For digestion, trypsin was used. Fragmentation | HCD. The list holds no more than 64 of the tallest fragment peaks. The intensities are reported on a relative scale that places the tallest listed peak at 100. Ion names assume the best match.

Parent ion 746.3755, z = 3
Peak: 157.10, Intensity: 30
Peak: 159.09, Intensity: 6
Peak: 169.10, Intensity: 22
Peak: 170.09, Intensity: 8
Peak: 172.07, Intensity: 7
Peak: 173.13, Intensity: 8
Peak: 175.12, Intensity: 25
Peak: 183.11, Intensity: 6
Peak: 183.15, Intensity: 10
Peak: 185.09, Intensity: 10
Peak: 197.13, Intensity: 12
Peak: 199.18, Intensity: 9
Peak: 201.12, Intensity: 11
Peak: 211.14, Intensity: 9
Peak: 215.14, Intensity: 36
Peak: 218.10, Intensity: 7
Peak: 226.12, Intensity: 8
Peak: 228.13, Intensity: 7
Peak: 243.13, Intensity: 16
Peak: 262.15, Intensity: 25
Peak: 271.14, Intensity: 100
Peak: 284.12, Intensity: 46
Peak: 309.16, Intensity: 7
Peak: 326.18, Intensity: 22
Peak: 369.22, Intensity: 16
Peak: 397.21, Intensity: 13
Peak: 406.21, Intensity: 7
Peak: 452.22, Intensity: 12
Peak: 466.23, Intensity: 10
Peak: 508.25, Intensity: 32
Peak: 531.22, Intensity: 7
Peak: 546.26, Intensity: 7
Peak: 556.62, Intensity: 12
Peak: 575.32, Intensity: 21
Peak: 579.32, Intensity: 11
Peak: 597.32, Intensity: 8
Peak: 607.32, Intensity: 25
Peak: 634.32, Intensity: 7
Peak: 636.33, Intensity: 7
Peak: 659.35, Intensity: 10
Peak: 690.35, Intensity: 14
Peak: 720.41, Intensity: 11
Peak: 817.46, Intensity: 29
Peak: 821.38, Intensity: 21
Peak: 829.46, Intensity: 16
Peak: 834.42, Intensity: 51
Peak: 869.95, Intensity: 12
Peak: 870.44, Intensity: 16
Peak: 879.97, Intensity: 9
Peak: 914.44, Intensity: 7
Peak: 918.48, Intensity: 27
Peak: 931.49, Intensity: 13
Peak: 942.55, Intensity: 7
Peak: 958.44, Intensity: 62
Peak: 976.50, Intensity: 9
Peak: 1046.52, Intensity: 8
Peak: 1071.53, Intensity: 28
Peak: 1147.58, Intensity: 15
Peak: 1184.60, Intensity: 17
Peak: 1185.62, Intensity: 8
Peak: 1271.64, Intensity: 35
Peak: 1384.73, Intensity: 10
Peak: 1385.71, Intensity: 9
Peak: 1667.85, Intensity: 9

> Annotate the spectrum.
* 175.12 = y1 +R
* 262.15 = y2 +S
* 575.32 = y5 +AIE
* 690.35 = y6 +D
* 821.38 = y7 +M
* 958.44 = y8 +H
* 1071.53 = y9 +I
* 1271.64 = y11 +SL
* 636.33 = y11²⁺
* 1384.73 = y12 +I
* 1667.85 = y15 +PAD
* 834.42 = y15²⁺
* 869.95 = y16²⁺ +A
* 918.48 = y17²⁺ +P
* 157.10 = b2 +GV
* 271.14 = b3 +N
* 169.10 = int. PA
* 173.13 = int. IS-CO
* 183.11 = int. IS-H2O
* 201.12 = int. IS
* 215.14 = int. IE-CO
* 243.13 = int. IE
* 284.12 = int. PAD
* 397.21 = int. PADI
* 452.22 = int. PAPAD
* 870.44 = y16²⁺ iso1

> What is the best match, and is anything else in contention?
GVNMPAPADISLIHMDAIESR [almost certain]